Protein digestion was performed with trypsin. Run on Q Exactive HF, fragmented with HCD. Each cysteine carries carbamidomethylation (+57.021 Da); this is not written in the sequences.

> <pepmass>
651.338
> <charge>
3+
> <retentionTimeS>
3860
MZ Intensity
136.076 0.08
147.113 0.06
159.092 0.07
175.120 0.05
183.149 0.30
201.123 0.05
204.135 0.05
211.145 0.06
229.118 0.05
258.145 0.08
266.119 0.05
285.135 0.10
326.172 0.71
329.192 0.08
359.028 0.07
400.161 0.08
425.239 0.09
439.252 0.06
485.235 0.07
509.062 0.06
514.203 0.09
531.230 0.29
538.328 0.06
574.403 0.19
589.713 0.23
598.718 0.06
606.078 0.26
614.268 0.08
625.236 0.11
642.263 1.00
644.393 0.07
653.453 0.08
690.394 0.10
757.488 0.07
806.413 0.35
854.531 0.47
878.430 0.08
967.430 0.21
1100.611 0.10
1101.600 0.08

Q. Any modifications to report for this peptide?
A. No, nothing to report.

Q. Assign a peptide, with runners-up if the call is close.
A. HFDNQPIDMPLDVLLGK (0.99)

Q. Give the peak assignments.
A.
147.113,y1
204.135,y2
285.135,b2
326.172,PID internal
400.161,b3
425.239,PLDV internal
514.203,b4
538.328,PLDVL internal
614.268,a5
625.236,b5-NH3
642.263,b5
644.393,y6
757.488,y7
854.531,y8
967.430,b8
1100.611,y10

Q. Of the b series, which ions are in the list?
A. b2, b3, b4, b5 and b8.

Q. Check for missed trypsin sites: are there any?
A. The peptide contains none.

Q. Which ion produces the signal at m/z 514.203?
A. m/z 514.203 is assigned as b4, that is, the first 4 residues (HFDN), charge 1+.

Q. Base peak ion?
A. The peak at m/z 642.263 comes from b5, that is, the first 5 residues (HFDNQ), charge 1+.